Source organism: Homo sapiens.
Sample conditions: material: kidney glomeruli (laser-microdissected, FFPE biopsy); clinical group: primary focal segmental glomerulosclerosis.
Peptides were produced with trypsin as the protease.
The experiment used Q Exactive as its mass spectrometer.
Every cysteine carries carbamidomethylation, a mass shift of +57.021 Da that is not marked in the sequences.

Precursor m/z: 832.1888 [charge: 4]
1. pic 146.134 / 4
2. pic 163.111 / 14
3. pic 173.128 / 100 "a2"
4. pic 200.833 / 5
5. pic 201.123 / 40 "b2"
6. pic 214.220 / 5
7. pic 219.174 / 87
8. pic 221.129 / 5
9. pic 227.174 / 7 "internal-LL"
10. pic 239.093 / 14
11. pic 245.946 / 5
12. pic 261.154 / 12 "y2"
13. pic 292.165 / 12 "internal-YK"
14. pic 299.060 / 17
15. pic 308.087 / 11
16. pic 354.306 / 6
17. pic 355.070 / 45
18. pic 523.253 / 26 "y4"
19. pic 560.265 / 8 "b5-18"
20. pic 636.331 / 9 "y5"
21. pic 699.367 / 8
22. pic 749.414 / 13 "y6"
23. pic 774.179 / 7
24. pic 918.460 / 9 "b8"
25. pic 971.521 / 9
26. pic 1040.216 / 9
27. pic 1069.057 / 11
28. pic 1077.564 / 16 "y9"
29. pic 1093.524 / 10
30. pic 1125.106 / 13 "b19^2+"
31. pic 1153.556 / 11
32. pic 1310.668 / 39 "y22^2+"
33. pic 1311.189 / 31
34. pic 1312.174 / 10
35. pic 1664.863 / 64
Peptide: SIVDYKPN(deam)LDLLEQQHQLIQEALIFDNK
Chance of being right: 75%